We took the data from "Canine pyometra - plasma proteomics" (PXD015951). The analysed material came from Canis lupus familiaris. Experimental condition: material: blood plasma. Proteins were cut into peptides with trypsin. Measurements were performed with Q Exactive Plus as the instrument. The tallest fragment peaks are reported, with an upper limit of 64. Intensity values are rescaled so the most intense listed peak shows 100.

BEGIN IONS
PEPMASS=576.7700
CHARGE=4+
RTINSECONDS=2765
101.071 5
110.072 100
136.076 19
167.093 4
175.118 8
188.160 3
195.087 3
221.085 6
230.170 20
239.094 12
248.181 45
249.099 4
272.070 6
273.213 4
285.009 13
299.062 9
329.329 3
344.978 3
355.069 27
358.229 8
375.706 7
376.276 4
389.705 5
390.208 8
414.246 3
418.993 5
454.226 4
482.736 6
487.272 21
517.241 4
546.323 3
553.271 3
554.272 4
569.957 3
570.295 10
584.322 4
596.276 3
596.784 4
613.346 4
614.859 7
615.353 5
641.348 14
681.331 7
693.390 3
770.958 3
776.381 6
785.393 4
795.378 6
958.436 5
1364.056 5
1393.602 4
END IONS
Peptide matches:
1. (tmt)-GAEPGHEGSTGHYNQYSQR (confidence 99%)
Precursor mass error: -0.4 ppm
Explained intensity: 55%
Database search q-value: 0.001
Measured neutral mass: 2303.051 Da
Peak labels:
immonium Q 101.071
immonium H 110.072
immonium Y 136.076
int GH-CO 167.093
y(1) 175.118
int GH 195.087
tag ion 230.170
b(2) 358.229
b(6)++ 389.705
y(3) 390.208
b(7)++ 454.226
b(8)++ 482.736
b(3) 487.272
b(9)-H2O++ 517.241
y(4) 553.271
b(4) 584.322
b(11)-H2O++ 596.276
a(5) 613.346
b(5) 641.348
y(5) 681.331
y(6) 795.378
y(7) 958.436